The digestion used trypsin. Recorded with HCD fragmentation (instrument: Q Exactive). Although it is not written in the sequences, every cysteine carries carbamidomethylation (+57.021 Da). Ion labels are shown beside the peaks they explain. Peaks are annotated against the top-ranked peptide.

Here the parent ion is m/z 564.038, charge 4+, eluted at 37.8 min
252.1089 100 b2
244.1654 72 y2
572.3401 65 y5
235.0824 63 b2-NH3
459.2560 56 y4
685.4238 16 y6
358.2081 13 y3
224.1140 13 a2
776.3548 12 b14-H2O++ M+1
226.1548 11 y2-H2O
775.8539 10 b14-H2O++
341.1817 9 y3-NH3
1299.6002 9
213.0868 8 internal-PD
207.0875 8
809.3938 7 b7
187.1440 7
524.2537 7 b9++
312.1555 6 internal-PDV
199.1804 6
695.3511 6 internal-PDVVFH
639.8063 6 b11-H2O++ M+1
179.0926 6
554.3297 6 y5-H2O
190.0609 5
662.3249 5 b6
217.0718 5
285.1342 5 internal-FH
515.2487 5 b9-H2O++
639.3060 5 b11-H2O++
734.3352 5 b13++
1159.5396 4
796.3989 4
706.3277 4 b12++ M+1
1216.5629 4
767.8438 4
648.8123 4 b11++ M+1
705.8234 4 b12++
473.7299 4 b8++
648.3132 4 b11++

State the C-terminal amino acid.
Lysine [K].

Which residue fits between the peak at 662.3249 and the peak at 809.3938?
The difference is 147.0689, which corresponds to phenylalanine (F), residue mass 147.0684.

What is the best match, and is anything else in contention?
* NHPDVVFHTFTN(+0.98)GTLLTNPK (0.95)